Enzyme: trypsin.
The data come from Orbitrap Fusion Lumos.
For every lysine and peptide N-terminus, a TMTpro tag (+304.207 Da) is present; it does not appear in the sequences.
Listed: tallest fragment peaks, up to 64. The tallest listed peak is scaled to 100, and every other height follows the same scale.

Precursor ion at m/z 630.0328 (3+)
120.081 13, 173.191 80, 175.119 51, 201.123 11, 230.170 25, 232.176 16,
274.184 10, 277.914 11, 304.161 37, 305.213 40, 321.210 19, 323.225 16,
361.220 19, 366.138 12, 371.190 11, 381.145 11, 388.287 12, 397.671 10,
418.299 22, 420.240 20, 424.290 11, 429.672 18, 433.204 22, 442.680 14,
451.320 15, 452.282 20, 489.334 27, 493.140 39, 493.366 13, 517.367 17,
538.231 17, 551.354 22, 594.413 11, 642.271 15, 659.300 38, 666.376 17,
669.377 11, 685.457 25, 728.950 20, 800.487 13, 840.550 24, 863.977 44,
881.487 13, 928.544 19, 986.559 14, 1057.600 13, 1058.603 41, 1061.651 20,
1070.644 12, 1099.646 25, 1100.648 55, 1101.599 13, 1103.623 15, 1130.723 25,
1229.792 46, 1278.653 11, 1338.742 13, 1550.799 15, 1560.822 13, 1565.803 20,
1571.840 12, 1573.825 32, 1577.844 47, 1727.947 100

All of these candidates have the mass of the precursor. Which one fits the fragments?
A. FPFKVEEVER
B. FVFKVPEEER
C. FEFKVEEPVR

Pick B, FVFKVPEEER. b and y ions with a match: 3 for A, 9 for B and 3 for C.

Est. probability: 99%
Labelled peaks: 120.081 -> Imm-F; 175.119 -> y1; 304.161 -> y2; 305.213 -> intact tag; 424.290 -> a1; 433.204 -> y3; 452.282 -> b1; 551.354 -> b2; 642.271 -> y5-NH3; 659.300 -> y5; 669.377 -> y8++; 1130.723 -> b4; 1229.792 -> b5